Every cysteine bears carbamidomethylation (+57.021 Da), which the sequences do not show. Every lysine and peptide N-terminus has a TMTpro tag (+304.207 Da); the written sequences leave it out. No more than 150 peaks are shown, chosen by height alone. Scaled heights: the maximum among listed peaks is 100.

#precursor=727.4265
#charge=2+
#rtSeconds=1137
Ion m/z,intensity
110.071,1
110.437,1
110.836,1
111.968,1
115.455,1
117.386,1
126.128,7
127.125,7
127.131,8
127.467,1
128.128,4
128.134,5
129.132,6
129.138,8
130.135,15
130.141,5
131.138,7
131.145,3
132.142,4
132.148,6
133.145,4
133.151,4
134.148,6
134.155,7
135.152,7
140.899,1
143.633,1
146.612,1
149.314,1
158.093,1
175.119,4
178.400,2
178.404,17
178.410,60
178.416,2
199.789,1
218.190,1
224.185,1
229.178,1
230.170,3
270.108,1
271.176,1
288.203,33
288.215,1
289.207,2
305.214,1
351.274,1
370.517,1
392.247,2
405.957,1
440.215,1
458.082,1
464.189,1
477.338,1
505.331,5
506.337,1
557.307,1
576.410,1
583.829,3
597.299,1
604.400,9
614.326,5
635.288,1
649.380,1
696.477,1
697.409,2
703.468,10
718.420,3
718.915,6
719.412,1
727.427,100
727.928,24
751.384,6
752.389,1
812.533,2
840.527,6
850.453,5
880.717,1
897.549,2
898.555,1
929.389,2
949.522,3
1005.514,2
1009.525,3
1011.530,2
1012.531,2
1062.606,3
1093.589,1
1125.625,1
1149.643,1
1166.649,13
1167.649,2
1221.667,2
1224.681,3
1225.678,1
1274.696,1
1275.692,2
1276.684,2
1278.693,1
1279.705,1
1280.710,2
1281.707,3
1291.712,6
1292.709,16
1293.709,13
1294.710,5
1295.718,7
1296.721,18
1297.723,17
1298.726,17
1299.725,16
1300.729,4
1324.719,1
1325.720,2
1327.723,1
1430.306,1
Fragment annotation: y1 (175.119), y2 (288.203), y5 (557.307), y6 (614.326), y7 (751.384), y8 (850.453), y9 (949.522), y10 (1062.606), b1 (392.247), b2 (505.331), b3 (604.400), b4 (703.468), b5 (840.527), b6 (897.549), b9 (1166.649), b9(2+) (583.829), y1-NH3 (158.093), y2-NH3 (271.176), y6-NH3 (597.299), a2 (477.338), a3 (576.410), a5 (812.533), p-H2O(2+) (718.420), p-NH3(2+) (718.915), p(2+) (727.427), int. PGD (270.108), immonium H (110.071), tag ion (305.214), reporter ion (126.128), reporter ion (127.125), reporter ion (127.131), reporter ion (128.128), reporter ion (128.134), reporter ion (129.132), reporter ion (129.138), reporter ion (130.135), reporter ion (130.141), reporter ion (131.138), reporter ion (131.145), reporter ion (132.142), reporter ion (132.148), reporter ion (133.145), reporter ion (133.151), reporter ion (134.148), reporter ion (134.155), reporter ion (135.152), y2 isotope (289.207), b2 isotope (506.337), p-NH3(2+) isotope (719.412), p(2+) isotope (727.928), y7 isotope (752.389), b6 isotope (898.555), b9 isotope (1167.649)
Peptide call: SLVVHGPGDLR (confidence 99%)
Modifications: only the fixed ones
Elemental formula: C58[13C]7H109N17[15N]2O18
Monoisotopic mass: 1452.8374 Da
Precursor mass error: +0.8 ppm
Cleavages seen: 8 of 10
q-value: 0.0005
From protein: Sorbitol dehydrogenase (SORD, Q00796)
Protein's organism: Homo sapiens
Neutral mass: 1452.838 Da
Cleavage: one end was not made by the enzyme
Residues whose order the peaks leave open: P7-D9

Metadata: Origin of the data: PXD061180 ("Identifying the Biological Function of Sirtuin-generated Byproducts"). Taxonomy: Homo sapiens. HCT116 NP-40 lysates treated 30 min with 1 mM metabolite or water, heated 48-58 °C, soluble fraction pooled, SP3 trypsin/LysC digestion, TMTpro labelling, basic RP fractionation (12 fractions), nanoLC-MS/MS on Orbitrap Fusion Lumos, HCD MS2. Conditions of this sample: strain: HCT116; material: cell lysate; extract: soluble fraction after 48-58 °C heat gradient; multiplexed treatments: water control, O-acetyl-ADP-ribose, ADP-ribose, nicotinamide, NAD, AMP (1 mM each). The proteins had been digested by trypsin. The instrument was Orbitrap Fusion Lumos, and the fragmentation method was HCD.